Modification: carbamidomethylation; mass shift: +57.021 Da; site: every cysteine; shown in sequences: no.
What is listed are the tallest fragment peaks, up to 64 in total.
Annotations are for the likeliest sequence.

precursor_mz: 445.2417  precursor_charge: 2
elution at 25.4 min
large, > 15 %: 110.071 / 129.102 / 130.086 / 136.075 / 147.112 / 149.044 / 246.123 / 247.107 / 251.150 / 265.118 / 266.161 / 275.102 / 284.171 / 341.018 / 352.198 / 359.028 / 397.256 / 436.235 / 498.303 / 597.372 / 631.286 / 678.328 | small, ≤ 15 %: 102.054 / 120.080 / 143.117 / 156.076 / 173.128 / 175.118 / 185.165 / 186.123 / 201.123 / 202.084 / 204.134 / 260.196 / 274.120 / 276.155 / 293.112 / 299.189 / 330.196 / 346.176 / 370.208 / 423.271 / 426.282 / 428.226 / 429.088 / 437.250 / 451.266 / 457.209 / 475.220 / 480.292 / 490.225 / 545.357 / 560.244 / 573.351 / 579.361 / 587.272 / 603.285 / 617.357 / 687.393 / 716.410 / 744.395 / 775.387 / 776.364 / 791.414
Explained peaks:
147.112: y1
284.171: y2
397.256: y3
498.303: y4
597.372: y5
299.189: y5(2+)
293.112: b2
129.102: y1-18
130.086: y1-17
266.161: y2-18
480.292: y4-18
579.361: y5-18
275.102: b2-18
475.220: b4-18
102.054: a1
265.118: a2
436.235: prec-18(2+)
173.128: internal VT-28
201.123: internal VT
251.150: internal LH
352.198: internal TLH
451.266: internal VTLH
110.071: immonium H
136.075: immonium Y
Ranked matches:
* EYVTLHK (confidence 0.99)
Modified residues: none; Chemical formula: C41H64N10O12; Precursor mass error: -1.9 ppm; Matched intensity: 58%; Backbone bonds with an ion: 5 of 6; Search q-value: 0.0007; Measured neutral mass: 888.469 Da; Order not fixed by the main ion series: E1-Y2

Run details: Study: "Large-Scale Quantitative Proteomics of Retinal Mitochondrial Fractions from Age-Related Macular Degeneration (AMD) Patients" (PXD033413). Sample species: Homo sapiens. Recorded for this sample: material: retinal pigment epithelium, organelle-enriched fraction; clinical group: early AMD (Minnesota Grading System stage 2). The protein sample was treated with trypsin for digestion. Source instrument: Orbitrap Fusion Lumos.